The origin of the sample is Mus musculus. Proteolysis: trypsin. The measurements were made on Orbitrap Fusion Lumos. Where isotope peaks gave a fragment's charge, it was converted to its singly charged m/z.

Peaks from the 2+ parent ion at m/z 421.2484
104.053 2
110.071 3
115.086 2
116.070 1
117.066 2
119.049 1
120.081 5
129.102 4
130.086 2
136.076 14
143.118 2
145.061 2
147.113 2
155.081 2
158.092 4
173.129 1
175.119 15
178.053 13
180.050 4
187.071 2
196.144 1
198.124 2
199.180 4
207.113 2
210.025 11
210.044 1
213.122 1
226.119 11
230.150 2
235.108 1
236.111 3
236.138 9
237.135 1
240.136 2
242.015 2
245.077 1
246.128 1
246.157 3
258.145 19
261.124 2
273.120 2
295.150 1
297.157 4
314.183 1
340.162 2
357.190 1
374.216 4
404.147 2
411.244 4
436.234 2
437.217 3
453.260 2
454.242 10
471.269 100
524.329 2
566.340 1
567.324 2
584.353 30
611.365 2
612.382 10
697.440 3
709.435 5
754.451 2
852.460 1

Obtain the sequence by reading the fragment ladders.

Since the precursor at m/z 421.2484 has charge 2+, its neutral mass is 840.482 Da.

y-ion series, C-terminus onward, starting at 19.018 (water plus a proton):
y1 175.119: +156.101 = R
y2 246.157: +71.038 = A
y3 374.216: +128.059 = Q
y4 471.269: +97.053 = P
y5 584.353: +113.084 = L/I
y6 697.440: +113.087 = L/I
From the final y ion to the full peptide (MH+): 144.05 = possibly G + S (order not shown)

The b series goes from the N-terminus, and its starting value is a proton (1.007):
b2 145.061: +144.054 = possibly G + S (order not shown)
b3 258.145: +113.084 = L/I

From these steps alone: [144.054 Da]LLPQAR. Each L may be isoleucine.

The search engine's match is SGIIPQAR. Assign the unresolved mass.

144.054: SG, 144.053 by calculation
The peptide's calculated mass is 840.482 Da.

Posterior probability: 99%
Peak assignments: a2+ at 117.066 | b2+ at 145.061 | y1-NH3+ at 158.092 | y1+ at 175.119 | internal PQ-CO at 198.124 | internal PQ at 226.119 | a3+ at 230.150 | y4++ at 236.138 | b3-H2O+ at 240.136 | y2+ at 246.157 | b3+ at 258.145 | internal PQA at 297.157 | y3-NH3+ at 357.190 | y3+ at 374.216 | y4-H2O+ at 453.260 | y4-NH3+ at 454.242 | y4+ at 471.269 | y5-NH3+ at 567.324 | y5+ at 584.353 | y6+ at 697.440